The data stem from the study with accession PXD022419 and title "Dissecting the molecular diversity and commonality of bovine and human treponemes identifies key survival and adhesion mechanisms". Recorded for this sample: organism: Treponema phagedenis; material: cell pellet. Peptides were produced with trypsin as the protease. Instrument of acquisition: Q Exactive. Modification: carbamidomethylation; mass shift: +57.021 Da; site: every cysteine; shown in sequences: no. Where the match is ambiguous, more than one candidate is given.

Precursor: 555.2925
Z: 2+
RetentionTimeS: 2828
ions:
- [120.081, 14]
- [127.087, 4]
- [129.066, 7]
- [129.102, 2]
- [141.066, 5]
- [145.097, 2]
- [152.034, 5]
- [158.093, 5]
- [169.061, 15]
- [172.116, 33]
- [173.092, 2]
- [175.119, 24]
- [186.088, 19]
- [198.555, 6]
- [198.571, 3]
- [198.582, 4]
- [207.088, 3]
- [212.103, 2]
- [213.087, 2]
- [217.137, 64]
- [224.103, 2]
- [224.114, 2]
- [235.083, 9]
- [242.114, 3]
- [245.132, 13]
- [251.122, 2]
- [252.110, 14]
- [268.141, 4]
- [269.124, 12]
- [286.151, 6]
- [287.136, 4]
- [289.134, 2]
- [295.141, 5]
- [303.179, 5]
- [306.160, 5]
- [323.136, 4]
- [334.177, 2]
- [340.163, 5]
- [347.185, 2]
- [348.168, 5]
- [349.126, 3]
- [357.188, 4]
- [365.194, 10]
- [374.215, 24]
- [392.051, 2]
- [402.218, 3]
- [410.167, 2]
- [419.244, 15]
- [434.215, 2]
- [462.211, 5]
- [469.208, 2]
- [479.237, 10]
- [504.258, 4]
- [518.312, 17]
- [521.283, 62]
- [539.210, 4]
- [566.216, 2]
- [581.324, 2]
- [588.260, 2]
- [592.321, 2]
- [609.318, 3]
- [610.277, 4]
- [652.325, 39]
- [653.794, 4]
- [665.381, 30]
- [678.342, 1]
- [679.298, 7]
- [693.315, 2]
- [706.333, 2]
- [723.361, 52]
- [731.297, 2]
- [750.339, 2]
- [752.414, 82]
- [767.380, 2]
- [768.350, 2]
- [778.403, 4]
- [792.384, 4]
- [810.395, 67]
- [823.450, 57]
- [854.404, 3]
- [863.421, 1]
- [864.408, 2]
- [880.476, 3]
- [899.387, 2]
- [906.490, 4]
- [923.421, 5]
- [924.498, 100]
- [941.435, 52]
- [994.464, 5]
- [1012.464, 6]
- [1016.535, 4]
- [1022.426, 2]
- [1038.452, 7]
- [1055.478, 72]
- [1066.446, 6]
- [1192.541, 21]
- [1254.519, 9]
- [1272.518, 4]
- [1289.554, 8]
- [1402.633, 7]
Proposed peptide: GQTASFVLMR
Posterior probability: 99%
Precursor error: +0.5 ppm
Share of listed intensity explained: 35%
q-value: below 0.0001
From protein: Do family serine endopeptidase (FUT82_02860, A0A0B7GXS8)
Position in protein: 374-383
Order taken from the database: G1-Q2
Explained peaks: y8 (924.50); y6 (752.41); y7 (823.45); y5 (665.38); y1 (175.12); b2 (186.09); y4 (518.31); y3 (419.24); b2-NH3 (169.06); Imm-F (120.08); b3-H2O (269.12); b4-H2O (340.16); a2 (158.09); y2 (306.16); y8-H2O (906.49); b3 (287.14); y3-NH3 (402.22); y2-NH3 (289.13); SFV internal (334.18)
Further peaks fit a co-eluting peptide: MIINHNMSAMFAQR, 3+, precursor 555.27. Ions: b2 (245.13); y2 (303.18); y3 (374.22); y4 (521.28); b5 (609.32); y5 (652.33); b6 (723.36); y7 (810.40); b7 (854.40); b8 (941.44); y9 (1055.48); y10 (1192.54)